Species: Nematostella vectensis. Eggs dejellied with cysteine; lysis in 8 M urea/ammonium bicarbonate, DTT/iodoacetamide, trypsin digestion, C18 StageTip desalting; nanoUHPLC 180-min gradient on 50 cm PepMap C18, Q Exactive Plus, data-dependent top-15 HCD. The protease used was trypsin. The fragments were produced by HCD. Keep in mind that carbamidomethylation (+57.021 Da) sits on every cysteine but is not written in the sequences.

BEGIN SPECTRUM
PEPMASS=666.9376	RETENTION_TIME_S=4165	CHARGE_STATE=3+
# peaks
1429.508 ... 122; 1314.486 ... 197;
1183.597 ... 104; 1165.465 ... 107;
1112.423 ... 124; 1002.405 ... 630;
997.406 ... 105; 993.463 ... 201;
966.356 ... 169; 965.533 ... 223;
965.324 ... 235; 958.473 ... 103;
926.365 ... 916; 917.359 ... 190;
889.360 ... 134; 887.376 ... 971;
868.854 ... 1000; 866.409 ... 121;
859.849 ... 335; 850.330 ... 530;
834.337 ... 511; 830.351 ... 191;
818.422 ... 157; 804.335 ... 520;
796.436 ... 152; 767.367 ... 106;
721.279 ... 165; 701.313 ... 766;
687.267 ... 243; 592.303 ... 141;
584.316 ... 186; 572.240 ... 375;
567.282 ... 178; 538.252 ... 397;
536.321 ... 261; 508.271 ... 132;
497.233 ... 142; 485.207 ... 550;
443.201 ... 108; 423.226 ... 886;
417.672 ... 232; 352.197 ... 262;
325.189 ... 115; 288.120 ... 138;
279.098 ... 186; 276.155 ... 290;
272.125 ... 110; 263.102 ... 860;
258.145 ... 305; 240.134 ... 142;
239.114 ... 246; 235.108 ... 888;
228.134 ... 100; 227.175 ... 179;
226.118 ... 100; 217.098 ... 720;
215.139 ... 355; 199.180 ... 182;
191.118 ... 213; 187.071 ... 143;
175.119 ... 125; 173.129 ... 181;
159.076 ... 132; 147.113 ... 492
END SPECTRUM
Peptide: FDEGRNDYDGEYDFEK - very strong, 99%
Mods: none
Formula: C87H115N21O34
Precursor error: -0.3 ppm
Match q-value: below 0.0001
Species: Nematostella vectensis
Measured neutral mass: 1997.791 Da
Order taken from the database: G4-D7
Ions assigned:
147.113: y1
159.076: int. EG-CO
187.071: int. EG
235.108: a2
258.145: y2-H2O
263.102: b2
276.155: y2
279.098: int. DY
417.672: b7++
423.226: y3
443.201: int. GRND
538.252: y4
701.313: y5
804.335: y13++
830.351: y6
834.337: b7
859.849: y14-H2O++
868.854: y14++
887.376: y7
917.359: y15-H2O++
926.365: y15++
997.406: b8
1002.405: y8
1112.423: b9
1165.465: y9